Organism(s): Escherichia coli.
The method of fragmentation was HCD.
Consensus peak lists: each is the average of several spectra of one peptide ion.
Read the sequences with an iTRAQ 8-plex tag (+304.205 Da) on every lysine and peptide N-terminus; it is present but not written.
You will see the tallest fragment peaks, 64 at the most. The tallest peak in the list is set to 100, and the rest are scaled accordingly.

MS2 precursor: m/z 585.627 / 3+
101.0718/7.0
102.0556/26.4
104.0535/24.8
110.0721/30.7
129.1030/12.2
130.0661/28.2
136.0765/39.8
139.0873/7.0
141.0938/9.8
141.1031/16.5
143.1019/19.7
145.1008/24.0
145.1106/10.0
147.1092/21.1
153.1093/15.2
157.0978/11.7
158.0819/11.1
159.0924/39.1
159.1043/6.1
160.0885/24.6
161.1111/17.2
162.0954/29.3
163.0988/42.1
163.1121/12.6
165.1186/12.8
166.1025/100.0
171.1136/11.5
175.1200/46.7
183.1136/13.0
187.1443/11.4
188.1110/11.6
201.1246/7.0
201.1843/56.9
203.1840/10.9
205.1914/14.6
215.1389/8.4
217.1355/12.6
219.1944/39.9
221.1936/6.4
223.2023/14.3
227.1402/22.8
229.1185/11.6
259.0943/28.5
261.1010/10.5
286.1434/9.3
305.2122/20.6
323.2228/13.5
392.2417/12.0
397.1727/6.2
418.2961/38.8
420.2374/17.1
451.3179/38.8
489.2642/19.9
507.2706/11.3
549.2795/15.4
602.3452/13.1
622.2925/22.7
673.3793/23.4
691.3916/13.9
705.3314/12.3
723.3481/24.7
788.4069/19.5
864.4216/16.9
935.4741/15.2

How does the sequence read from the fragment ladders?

The uncharged mass of the precursor at m/z 585.627 (3+) is 1753.859 Da.

y series | from C-terminus | start H2O + H+ (19.018):
y1 175.1200: +156.1022 = R
y3 489.2642: +314.1442 = a gap that fits Q + W (order open)
y4 602.3452: +113.0810 = L/I
y5 673.3793: +71.0341 = A
y6 788.4069: +115.0276 = D
y7 935.4741: +147.0672 = F
Difference between MH+ and the last y ion: 819.39 = an unresolved gap

b series from the N-terminal end, starting value H+ (1.007):
b1 392.2417: +391.2344 = S with the terminal +304.21
b2 507.2706: +115.0289 = maybe D
b3 622.2925: +115.0219 = D
b4 723.3481: +101.0556 = T

Across the two ladders, b 723.3481 to the complement of y 935.4741: 97.05 = P

Putting the steps together: S[115.0289 Da]DTPFDAL[314.1442 Da]R. This is not a full sequence. I and L are not distinguished.

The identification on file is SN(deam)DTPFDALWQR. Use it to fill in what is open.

Gap 115.0289 -> N(deam) (115.027)
Gap 314.1442 -> WQ (314.138)
Calculated mass 1753.858 Da; observed 1753.859 Da.

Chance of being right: 99%
Marked peaks:
  101.0718 Imm-Q
  159.0924 Imm-W
  175.1200 y1
  286.1434 y2-NH3
  305.2122 cleaved tag
  392.2417 b1
  489.2642 y3
  507.2706 b2
  602.3452 y4
  622.2925 b3
  673.3793 y5
  705.3314 b4-H2O
  723.3481 b4
  788.4069 y6
  935.4741 y7